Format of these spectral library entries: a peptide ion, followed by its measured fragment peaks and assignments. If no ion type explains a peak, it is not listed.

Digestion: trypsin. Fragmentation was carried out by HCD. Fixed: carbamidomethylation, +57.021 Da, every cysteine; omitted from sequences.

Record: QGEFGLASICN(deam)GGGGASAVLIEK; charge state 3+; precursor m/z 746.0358
```
    158.092;187 a2+
    186.087;400 b2+
    258.144;326 y2-H2O+
    276.154;394 y2+
    315.129;232 b3+
    389.238;267 y3+
    502.190;261 b5-NH3+
    502.322;354 y4+
    601.392;178 y5+
    632.303;311 b6+
    667.324;999 y14++
    672.428;259 y6+
    703.341;348 b7+
    759.460;518 y7+
    767.376;257 y16++
    772.360;288 b8-H2O+
    790.371;257 b8+
    830.499;174 y8+
    887.518;234 y9+
    903.456;233 b9+
    944.538;313 y10+
    1001.560;257 y11+
    1173.610;696 y13+
    1333.635;272 y14+
```
Confidence in the match: high